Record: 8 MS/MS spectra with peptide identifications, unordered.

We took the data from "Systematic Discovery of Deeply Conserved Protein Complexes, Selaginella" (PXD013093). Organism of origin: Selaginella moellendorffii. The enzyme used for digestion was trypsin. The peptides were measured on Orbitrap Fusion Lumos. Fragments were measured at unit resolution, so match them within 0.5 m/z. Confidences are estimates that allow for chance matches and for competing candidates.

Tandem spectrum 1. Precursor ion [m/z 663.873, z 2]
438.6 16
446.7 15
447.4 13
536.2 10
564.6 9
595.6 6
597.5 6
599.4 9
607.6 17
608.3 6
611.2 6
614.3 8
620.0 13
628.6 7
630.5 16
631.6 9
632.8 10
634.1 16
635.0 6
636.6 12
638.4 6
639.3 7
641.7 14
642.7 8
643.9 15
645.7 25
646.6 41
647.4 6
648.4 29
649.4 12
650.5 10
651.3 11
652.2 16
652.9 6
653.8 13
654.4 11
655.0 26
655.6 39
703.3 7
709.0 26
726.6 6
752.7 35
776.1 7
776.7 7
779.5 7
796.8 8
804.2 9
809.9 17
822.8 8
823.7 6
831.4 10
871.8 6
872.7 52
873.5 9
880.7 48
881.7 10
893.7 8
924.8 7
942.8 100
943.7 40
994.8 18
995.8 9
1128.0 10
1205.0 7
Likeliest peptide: AQGKPLSELANAK
Estimated probability: 0.99
Alternatives: nothing close
Peaks accounted for: y11^2 at 564.6, parent-H2O^2 at 655.0, y9 at 942.8, y9+i at 943.7

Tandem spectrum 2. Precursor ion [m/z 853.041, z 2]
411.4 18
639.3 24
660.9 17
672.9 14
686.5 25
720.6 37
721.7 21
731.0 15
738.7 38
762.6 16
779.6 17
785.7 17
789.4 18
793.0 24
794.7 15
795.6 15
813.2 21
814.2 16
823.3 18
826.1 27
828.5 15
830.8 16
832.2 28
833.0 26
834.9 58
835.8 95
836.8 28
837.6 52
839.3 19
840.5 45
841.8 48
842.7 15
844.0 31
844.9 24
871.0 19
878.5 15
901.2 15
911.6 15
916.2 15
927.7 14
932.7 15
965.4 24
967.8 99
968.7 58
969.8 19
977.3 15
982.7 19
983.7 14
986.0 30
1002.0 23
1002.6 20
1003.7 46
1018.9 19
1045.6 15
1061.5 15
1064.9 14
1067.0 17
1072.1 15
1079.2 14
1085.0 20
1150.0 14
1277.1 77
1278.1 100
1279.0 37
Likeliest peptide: ITTLPLVPPIVVALMK
Estimated probability: 0.90
Alternatives: nothing close
Peaks accounted for: b4-H2O at 411.4, b7-H2O at 720.6, b7-H2O+i at 721.7, b7 at 738.7, b8 at 835.8, b8+i at 836.8, parent-H2O^2 at 844.0, b9 at 932.7, y9 at 967.8, y9+i at 968.7, y10 at 1067.0, y12 at 1277.1

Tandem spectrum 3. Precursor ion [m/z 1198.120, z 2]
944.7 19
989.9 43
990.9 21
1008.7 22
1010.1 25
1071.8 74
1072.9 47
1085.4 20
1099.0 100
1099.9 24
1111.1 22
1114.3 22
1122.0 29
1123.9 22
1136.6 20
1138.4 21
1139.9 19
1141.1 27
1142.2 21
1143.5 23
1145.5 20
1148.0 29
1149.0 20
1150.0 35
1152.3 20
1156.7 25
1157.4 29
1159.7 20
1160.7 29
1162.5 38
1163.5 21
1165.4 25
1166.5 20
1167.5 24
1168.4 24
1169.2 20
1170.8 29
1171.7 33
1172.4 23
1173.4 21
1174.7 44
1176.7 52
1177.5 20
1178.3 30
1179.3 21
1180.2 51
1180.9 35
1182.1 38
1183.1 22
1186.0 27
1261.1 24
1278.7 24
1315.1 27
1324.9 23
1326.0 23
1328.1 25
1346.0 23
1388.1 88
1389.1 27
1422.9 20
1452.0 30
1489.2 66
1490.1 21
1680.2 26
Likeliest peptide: SGETLDLGNGHELQFILTPTPR
Estimated probability: 0.90
Alternatives: nothing close
Peaks accounted for: b10 at 944.7, y10 at 1186.0, y11 at 1315.1, y12 at 1452.0, y15 at 1680.2

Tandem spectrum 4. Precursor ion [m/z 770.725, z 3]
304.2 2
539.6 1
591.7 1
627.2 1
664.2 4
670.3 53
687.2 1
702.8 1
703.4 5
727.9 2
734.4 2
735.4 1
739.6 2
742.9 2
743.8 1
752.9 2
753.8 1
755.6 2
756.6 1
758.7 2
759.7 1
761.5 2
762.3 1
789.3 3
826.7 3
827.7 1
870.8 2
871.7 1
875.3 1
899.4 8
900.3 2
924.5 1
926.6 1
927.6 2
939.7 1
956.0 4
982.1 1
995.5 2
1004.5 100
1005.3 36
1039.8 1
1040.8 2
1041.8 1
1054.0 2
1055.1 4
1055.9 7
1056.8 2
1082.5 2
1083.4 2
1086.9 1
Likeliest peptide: FGVPLGYGGPHAAFLATSQEYK
Estimated probability: 0.90
Alternatives: nothing close
Peaks accounted for: b7 at 734.4, y6 at 755.6, y6+i at 756.6, y15^2 at 789.3, y7 at 826.7, y7+i at 827.7, y16^2 at 870.8, y17^2 at 899.4, y18^2 at 956.0

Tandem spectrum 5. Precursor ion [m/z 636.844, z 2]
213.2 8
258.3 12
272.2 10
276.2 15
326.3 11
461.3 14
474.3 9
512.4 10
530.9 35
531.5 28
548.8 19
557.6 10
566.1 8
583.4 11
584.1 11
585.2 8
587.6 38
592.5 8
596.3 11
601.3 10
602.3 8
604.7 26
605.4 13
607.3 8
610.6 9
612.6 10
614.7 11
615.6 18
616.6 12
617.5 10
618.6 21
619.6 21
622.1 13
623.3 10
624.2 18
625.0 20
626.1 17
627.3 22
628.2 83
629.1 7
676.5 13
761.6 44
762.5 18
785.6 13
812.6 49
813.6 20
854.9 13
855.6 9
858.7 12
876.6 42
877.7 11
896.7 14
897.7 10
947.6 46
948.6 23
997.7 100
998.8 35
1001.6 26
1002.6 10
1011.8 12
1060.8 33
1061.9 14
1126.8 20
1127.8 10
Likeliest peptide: VLLADGANKDEK
Estimated probability: 0.99
Alternatives: nothing close
Peaks accounted for: b2 at 213.2, y2-H2O at 258.3, b3 at 326.3, b5 at 512.4, y10^2 at 530.9, y11^2 at 587.6, parent-H2O^2 at 628.2, y7 at 761.6, y7+i at 762.5, y8 at 876.6, y8+i at 877.7, y9 at 947.6, y9+i at 948.6, b10 at 997.7, b10+i at 998.8, y10 at 1060.8, y10+i at 1061.9, b11 at 1126.8, b11+i at 1127.8

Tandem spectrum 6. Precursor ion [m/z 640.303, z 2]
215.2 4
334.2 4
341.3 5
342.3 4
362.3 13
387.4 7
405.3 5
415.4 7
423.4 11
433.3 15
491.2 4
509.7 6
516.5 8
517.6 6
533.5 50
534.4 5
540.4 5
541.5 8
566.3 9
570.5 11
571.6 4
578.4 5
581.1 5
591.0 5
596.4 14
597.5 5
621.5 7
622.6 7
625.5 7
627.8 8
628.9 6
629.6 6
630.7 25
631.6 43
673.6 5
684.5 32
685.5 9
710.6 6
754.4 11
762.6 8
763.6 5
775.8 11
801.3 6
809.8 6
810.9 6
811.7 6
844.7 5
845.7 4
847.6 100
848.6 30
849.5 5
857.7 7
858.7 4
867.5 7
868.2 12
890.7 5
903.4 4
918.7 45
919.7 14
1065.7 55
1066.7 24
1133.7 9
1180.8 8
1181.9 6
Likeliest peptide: VDFAYNFFEK
Estimated probability: 0.99
Alternatives: nothing close
Peaks accounted for: b2 at 215.2, a3 at 334.2, b3 at 362.3, b4-H2O at 415.4, y3 at 423.4, b4 at 433.3, y8^2 at 533.5, y4 at 570.5, y4+i at 571.6, b5-H2O at 578.4, y9^2 at 591.0, b5 at 596.4, b5+i at 597.5, parent-H2O^2 at 631.6, y5 at 684.5, y5+i at 685.5, b6 at 710.6, y6 at 847.6, y6+i at 848.6, b7 at 857.7, b7+i at 858.7, y7 at 918.7, y7+i at 919.7, y8 at 1065.7, y8+i at 1066.7, b9 at 1133.7, y9 at 1180.8, y9+i at 1181.9

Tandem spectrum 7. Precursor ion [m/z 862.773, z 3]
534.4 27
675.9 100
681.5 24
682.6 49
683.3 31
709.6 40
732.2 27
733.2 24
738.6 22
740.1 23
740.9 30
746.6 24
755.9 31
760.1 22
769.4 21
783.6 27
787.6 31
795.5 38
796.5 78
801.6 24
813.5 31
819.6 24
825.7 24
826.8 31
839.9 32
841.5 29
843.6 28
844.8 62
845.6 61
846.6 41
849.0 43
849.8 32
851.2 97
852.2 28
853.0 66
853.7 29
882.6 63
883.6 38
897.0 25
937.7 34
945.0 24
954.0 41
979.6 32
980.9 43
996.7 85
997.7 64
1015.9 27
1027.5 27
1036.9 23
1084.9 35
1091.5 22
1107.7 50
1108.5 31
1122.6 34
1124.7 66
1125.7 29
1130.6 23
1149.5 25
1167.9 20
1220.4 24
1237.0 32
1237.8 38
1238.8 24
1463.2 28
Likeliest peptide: KDVPVAVDILADILQNSNFDEDR
Estimated probability: 0.99
Alternatives: nothing close
Peaks accounted for: y4 at 534.4, b13^2 or y11^2 at 675.9, y5 at 681.5, b7 at 709.6, b14^2 at 732.2, y13-H2O^2 at 760.1, y6 at 795.5, y14^2 at 825.7, b16^2 at 853.0, y7 at 882.6, y7+i at 883.6, b9 at 937.7, b18^2 at 954.0, y8 at 996.7, y8+i at 997.7, y18-H2O^2 at 1015.9, b19^2 at 1027.5, b20^2 at 1084.9, y20^2 at 1122.6, y9 at 1124.7, y9+i at 1125.7, b21^2 at 1149.5, b12 at 1237.0, y10 at 1237.8, y10+i at 1238.8, b14 at 1463.2

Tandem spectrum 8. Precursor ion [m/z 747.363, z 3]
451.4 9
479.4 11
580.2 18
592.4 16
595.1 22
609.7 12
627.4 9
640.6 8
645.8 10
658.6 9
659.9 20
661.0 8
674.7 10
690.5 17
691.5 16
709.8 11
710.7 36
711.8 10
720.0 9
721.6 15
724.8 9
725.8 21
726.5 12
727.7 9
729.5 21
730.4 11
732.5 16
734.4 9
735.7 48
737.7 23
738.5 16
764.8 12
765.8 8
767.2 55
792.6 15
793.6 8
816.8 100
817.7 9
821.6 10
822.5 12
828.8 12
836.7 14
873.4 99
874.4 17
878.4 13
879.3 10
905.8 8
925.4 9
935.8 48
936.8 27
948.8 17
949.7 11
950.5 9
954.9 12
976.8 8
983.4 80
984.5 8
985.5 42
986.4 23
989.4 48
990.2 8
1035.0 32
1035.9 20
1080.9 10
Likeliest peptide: QFGYIVLTTSSGIMDHDEAR
Estimated probability: 0.90
Alternatives: nothing close
Peaks accounted for: y5 at 627.4, y12^2 at 659.9, y13^2 at 710.7, y14^2 at 767.2, y15^2 at 816.8, y7 at 873.4, y7+i at 874.4, y18^2 at 983.4